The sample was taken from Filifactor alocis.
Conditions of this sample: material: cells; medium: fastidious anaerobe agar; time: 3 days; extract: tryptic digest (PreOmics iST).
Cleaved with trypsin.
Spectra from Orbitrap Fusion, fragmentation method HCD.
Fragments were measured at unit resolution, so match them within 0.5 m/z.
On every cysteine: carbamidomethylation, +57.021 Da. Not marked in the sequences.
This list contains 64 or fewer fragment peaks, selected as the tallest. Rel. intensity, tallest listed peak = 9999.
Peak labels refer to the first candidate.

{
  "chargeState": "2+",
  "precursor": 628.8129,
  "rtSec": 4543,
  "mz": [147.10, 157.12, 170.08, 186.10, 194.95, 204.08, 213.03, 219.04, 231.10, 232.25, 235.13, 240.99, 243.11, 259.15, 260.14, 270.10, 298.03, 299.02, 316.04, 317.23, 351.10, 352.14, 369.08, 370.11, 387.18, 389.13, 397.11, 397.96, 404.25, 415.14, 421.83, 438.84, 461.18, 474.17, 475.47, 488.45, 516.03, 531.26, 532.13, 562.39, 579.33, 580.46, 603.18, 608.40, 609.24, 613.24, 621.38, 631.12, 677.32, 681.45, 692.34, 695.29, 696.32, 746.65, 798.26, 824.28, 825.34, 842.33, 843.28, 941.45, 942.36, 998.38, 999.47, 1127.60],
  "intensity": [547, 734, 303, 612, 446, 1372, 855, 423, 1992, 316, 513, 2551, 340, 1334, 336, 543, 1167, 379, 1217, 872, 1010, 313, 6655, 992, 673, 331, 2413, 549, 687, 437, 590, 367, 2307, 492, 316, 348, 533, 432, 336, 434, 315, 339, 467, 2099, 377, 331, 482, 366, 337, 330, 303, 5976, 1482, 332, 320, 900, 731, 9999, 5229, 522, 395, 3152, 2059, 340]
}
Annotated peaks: y1 +K (147.10), y2 +G (204.08), y4 +SI (404.25), y5 +G (461.18), y6 +F (608.40), y7 +S (695.29), y8 +F (842.33), y8^2+ (421.83), y9 +V (941.45), y10 +G (998.38), y11 +E (1127.60), b2 +EE (259.15), b3 +G (316.04), b4 +V (415.14), b5 +F (562.39), y2-18 (186.10), y7-18 (677.32), y8-18 (824.28), b2-18 (240.99), b3-18 (298.03), b4-18 (397.11), b6-18 (631.12), a2 (231.10), b4-18 isotope (397.96), y6 isotope (609.24), y7 isotope (696.32), y8 isotope (843.28), y9 isotope (942.36), y10 isotope (999.47)
Potential peptides:
1. EEGVFSFGSIGK (prob. 99%)
Mass error: +2.2 ppm | Matched intensity: 69% | Bonds covered: 10 of 11 | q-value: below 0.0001 | Protein match: Peptidase, M20/M25/M40 family (HMPREF0389_01356, D6GTB8) | Organism: Filifactor alocis | Observed mass: 1255.611 Da